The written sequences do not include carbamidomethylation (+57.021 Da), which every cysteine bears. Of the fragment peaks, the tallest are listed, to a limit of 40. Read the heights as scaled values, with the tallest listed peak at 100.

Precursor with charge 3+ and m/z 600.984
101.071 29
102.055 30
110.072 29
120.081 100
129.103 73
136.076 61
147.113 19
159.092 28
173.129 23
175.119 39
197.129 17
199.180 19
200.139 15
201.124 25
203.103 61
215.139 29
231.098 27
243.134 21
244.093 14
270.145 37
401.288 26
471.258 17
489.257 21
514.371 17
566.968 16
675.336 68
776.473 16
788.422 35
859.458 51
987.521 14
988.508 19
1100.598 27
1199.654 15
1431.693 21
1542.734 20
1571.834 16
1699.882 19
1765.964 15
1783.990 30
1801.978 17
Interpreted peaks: Imm-Q at 101.07, Imm-E at 102.06, Imm-W at 159.09, y1 at 175.12, a2 at 203.10, b2 at 231.10, internal-DQKV at 471.26, y3 at 489.26, y4 at 675.34, y5 at 788.42, y6 at 859.46, y7 at 987.52, y8 at 1100.60, y13 at 1699.88
Possible sequences: {"TEDQKVIQALWQWR": "99%"}
PTMs: none | Share of listed intensity explained: 40% | Bonds covered: 9 of 13 | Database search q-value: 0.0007 | Neutral mass: 1799.930 Da | Order not shown by the fragments: D3-V6, Q12-W13

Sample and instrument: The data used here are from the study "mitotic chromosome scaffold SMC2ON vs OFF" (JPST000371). Organism: Gallus gallus. The sample: material: mitotic chromosome scaffold; silac mix: SMC2 on versus SMC2 off. enzyme=trypsin. Instrument used: LTQ Orbitrap Velos.